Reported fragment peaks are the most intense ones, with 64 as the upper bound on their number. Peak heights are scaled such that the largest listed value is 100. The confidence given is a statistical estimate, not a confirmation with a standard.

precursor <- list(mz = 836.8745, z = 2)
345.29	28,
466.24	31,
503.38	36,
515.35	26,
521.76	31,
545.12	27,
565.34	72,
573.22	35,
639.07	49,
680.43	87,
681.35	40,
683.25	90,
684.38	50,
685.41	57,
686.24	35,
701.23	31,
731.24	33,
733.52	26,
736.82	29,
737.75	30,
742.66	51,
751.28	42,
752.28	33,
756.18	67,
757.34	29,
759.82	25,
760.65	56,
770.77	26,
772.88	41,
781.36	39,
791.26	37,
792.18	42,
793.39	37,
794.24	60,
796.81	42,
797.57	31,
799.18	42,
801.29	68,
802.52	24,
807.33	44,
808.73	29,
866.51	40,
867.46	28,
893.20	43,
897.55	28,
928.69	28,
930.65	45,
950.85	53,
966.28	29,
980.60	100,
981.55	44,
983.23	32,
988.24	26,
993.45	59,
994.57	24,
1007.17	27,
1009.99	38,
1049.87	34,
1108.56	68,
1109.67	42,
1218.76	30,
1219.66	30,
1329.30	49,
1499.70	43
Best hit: (ac)-M(ox)EFVQNWDGYAVR - 99%
Modifications: acetylation on the N-terminus and oxidation on M1
Precursor mass error: -0.4 ppm
Cleavages seen: 7 of 12
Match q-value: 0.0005
Measured neutral mass: 1671.734 Da
Labelled peaks: {"345.29": "y3 +AVR", "680.43": "y6 +DGY", "866.51": "y7 +W", "980.60": "y8 +N", "1108.56": "y9 +Q", "742.66": "y12^2 +EFV", "466.24": "b3 +(ac)-M(ox)EF", "807.33": "b6 +VQN", "993.45": "b7 +W", "733.52": "y12-H2O^2", "565.34": "y5 or b4", "681.35": "y6 M+1", "867.46": "y7 M+1", "981.55": "y8 M+1", "994.57": "b7 M+1", "1109.67": "y9 M+1"}

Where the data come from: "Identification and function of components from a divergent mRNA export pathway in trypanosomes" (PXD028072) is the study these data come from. The material is from Trypanosoma cruzi Dm28c. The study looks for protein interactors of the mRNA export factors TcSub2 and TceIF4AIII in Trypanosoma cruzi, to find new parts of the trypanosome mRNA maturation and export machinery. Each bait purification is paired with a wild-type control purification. Conditions of this sample: strain: Dm28c; treatment: pull-down bait TceIF4AIII. Proteins were digested with trypsin. Source instrument: LTQ Orbitrap XL ETD. Fragment masses are of low resolution, good to about 0.5 m/z.